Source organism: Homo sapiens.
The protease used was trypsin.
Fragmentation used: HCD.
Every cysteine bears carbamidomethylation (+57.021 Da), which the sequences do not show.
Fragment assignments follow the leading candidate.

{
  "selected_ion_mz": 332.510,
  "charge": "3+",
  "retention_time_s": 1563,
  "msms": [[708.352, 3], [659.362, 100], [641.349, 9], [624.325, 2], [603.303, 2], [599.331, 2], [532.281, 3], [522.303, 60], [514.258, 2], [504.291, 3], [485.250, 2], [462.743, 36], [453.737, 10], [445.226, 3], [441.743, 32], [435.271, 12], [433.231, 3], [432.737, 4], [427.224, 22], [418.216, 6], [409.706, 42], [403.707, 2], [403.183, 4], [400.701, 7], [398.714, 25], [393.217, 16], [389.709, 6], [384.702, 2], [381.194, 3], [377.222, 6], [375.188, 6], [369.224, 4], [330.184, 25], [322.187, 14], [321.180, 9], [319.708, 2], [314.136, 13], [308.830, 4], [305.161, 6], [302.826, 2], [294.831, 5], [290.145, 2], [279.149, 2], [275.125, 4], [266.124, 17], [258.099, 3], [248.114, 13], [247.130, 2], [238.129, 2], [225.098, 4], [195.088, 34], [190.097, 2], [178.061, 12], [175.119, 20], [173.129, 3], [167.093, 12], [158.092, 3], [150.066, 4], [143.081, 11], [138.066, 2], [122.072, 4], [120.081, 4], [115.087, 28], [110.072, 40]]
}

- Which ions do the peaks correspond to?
  175.119 y1+, 322.187 y2+, 435.271 y3+, 522.303 y4+, 659.362 y5+, 330.184 y5++, 398.714 y6++, 427.224 y7++, 462.743 y8++, 308.830 y8+++, 143.081 b2+, 158.092 y1-NH3+, 305.161 y2-NH3+, 504.291 y4-H2O+, 641.349 y5-H2O+, 321.180 y5-H2O++, 389.709 y6-H2O++, 418.216 y7-H2O++, 453.737 y8-H2O++, 115.087 a2+, 167.093 int(GH-CO), 195.088 int(GH), 225.098 int(HS), 247.130 int(HH-CO), 266.124 int(AGH), 275.125 int(HH), 403.183 int(AGHH), 485.250 int(HSLF), 110.072 H immonium, 120.081 F immonium

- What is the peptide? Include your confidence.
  {"AAGHHSLFR": "99%"}